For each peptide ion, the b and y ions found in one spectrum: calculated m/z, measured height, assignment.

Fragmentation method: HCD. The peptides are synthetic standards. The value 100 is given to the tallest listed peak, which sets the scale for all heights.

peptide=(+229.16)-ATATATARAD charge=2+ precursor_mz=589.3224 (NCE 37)
877.437, 31.01 y9
817.462, 9.00 b7
776.390, 11.00 y8
746.425, 26.00 b6
705.353, 11.00 y7
645.377, 33.01 b5
604.305, 5.00 y6
574.340, 15.00 b4
522.804, 26.00 b9^2+
487.285, 100.00 b8^2+
473.292, 23.00 b3
402.255, 10.00 b2
361.183, 5.00 y3
301.207, 31.01 b1
205.082, 11.00 y2

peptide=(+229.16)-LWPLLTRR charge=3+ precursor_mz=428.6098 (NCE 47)
755.489, 3.00 y6
739.470, 4.00 b4
658.436, 1.00 y5
626.386, 2.00 b3
555.355, 2.00 b7^2+
545.352, 4.00 y4
529.334, 52.00 b2
471.288, 1.00 y7^2+
432.268, 5.00 y3
378.248, 12.00 y6^2+
343.254, 100.00 b1
331.220, 2.00 y2
329.722, 2.00 y5^2+
273.180, 2.00 y4^2+
216.638, 1.00 y3^2+
175.119, 68.02 y1

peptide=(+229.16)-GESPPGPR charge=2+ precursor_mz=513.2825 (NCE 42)
754.393, 34.01 b6
610.331, 36.01 y6
600.319, 8.00 b4
523.299, 29.00 y5
503.266, 100.00 b3
426.246, 5.00 y4
416.234, 31.01 b2
329.193, 4.00 y3
287.192, 6.00 b1
272.172, 8.00 y2
175.119, 30.00 y1

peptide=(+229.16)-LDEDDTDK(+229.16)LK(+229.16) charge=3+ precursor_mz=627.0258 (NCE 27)
1033.452, 38.99 b7
817.378, 37.99 b5
768.911, 18.01 y9^2+
752.401, 11.00 b9^2+
711.398, 26.00 y8^2+
702.351, 23.00 b4
695.859, 7.00 b8^2+
646.877, 10.00 y7^2+
589.363, 43.99 y6^2+
587.324, 3.00 b3
531.850, 87.99 y5^2+
489.360, 3.00 y2
481.326, 3.00 y4^2+
458.281, 18.01 b2
423.812, 100.00 y3^2+
376.276, 11.00 y1
343.254, 8.00 b1

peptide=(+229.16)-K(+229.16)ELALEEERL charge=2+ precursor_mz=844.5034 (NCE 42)
1271.761, 18.01 b7
1142.719, 35.01 b6
1101.579, 17.00 y9
1013.676, 27.00 b5
972.536, 36.01 y8
900.592, 54.98 b4
859.452, 33.01 y7
829.555, 43.99 b3
778.956, 13.00 b9^2+
716.471, 58.01 b2
700.906, 27.00 b8^2+
675.331, 16.00 y5
636.384, 52.00 b7^2+
587.428, 54.00 b1
571.863, 89.99 b6^2+
546.288, 49.00 y4
507.342, 52.98 b5^2+
417.246, 100.00 y3
288.203, 64.01 y2
132.102, 4.00 y1

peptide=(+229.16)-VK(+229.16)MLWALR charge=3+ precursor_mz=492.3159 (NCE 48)
1146.702, 3.00 y7
930.621, 3.00 b4
817.537, 6.00 b3
789.444, 7.00 y6
686.497, 4.00 b2
658.404, 9.00 y5
594.372, 4.00 b6^2+
573.855, 4.00 y7^2+
558.854, 14.00 b5^2+
465.814, 66.99 b4^2+
409.272, 70.02 b3^2+
359.240, 11.00 y3
343.752, 36.01 b2^2+
329.239, 22.00 b1
288.203, 8.00 y2
175.119, 100.00 y1

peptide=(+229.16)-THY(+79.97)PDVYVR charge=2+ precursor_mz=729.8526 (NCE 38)
1284.586, 5.00 b8
1185.518, 7.00 b7
1128.487, 10.00 y8
1022.455, 6.00 b6
991.428, 8.00 y7
923.386, 24.00 b5
748.399, 33.01 y6
711.306, 21.00 b3
651.346, 2.00 y5
593.263, 4.00 b7^2+
564.747, 7.00 y8^2+
536.319, 100.00 y4
511.731, 20.00 b6^2+
468.277, 28.00 b2
462.197, 50.00 b5^2+
437.251, 18.01 y3
331.218, 27.00 b1
274.187, 13.00 y2
175.119, 58.01 y1

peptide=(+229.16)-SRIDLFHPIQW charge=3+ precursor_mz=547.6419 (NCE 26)
1098.626, 4.00 b7
961.567, 5.00 b6
940.504, 1.00 y7
718.914, 18.99 b10^2+
701.414, 1.00 b4
654.885, 68.99 b9^2+
598.343, 18.99 b8^2+
549.817, 100.00 b7^2+
543.293, 10.00 y4
481.287, 4.00 b6^2+
351.211, 5.00 b4^2+
333.156, 16.00 y2
205.097, 5.00 y1

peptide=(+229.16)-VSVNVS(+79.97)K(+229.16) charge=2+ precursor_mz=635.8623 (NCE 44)
728.450, 10.00 b5
629.382, 49.00 b4
515.339, 35.01 b3
416.271, 100.00 b2
376.276, 66.99 y1
329.239, 89.01 b1

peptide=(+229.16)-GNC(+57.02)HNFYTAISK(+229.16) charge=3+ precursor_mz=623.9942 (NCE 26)
1172.651, 4.76 y8
1058.608, 19.04 y7
911.540, 47.61 y6
812.367, 4.76 b5
748.477, 90.48 y5
747.854, 4.76 b11^2+
704.337, 9.52 b10^2+
698.324, 19.04 b4
647.795, 38.09 b9^2+
647.429, 71.44 y4
612.277, 28.56 b8^2+
576.392, 71.44 y3
561.753, 47.61 b7^2+
561.265, 9.52 b3
480.221, 95.21 b6^2+
463.308, 100.00 y2
406.687, 95.21 b5^2+
376.276, 23.80 y1
349.666, 14.28 b4^2+